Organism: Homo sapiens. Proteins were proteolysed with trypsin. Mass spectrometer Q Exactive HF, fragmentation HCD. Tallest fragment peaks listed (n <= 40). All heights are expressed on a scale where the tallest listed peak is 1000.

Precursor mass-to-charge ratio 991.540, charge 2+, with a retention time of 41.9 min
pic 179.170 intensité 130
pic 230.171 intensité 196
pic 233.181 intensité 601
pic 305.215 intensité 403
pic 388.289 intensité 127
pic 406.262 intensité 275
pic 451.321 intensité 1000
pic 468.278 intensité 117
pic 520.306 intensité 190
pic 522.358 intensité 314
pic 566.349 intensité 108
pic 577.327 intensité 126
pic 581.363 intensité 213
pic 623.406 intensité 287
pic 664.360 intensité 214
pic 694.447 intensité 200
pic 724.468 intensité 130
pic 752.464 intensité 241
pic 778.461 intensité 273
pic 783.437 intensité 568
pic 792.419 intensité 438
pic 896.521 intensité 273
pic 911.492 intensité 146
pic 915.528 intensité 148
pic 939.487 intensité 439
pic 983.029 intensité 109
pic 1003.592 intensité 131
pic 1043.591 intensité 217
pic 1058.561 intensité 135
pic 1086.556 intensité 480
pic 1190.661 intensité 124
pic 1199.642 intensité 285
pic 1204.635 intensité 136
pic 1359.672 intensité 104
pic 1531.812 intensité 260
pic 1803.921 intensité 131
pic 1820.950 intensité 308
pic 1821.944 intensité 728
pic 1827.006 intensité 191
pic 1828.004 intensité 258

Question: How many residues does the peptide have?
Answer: Peptide length = 12 residues.

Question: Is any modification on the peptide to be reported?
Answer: Yes, modified as follows: a TMTpro tag on the N-terminus, carbamidomethylation on C9 and a TMTpro tag on K12.

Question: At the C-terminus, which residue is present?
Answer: K = lysine.

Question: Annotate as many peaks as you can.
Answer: y1 (451.32), y2 (522.36), y3 (623.41), y4 (783.44), y5 (896.52), y6 (1043.59), y7 (1190.66), b1 (406.26), b2 (520.31), b3 (577.33), b4 (664.36), b5 (792.42), b6 (939.49), b7 (1086.56), b8 (1199.64), b9 (1359.67), a6 (911.49), a7 (1058.56), p-NH3 2+ (983.03), cleaved tag (305.22)

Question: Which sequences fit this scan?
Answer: (tmtpro)-TNGSQFFIC(cam)TAK(tmtpro) (confidence 99%)

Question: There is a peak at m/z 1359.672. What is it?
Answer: The identity of the m/z 1359.672 peak is b9: the first 9 residues (TNGSQFFIC), charge 1+.

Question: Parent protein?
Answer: Peptidyl-prolyl cis-trans isomerase A-like 4G (PPIAL4G, P0DN37), residues 107 to 118 (shared; other genes: 2).